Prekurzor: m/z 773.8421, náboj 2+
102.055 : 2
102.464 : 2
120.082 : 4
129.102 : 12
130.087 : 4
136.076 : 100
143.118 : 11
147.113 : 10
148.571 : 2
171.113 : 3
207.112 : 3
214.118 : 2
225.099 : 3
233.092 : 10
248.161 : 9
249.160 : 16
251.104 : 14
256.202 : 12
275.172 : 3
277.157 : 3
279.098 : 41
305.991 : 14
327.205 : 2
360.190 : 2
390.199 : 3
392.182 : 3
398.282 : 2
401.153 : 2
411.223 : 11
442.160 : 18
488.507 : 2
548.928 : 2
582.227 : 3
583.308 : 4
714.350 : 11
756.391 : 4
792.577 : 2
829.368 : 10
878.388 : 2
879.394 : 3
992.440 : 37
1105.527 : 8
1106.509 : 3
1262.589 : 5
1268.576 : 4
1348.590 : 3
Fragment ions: 147.113 [y1], 248.161 [y2], 411.223 [y3], 583.308 [y5], 714.350 [y6], 829.368 [y7], 992.440 [y8], 1105.527 [y9], 1268.576 [y10], 279.098 [b2], 442.160 [b3], 129.102 [y1-H2O], 130.087 [y1-NH3], 251.104 [a2], 249.160 [internal-YI-CO], 277.157 [internal-YI], 392.182 [internal-DYI], 136.076 [imm. Y]
Top candidate: YDYIYDMTAYTK
ID confidence: near certain
PTMs: none | Elemental formula: C72H99N13O23S | Monoisotopic mass: 1545.6697 Da | Error: -0.1 ppm | Cleavages seen: 9 of 11

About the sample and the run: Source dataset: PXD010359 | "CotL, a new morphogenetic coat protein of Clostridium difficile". This one is from Clostridioides difficile 630. Sample details: strain: 630; material: spores; extract: total spore proteins, urea 8 M. Digested with trypsin. Instrument: Q Exactive HF, HCD.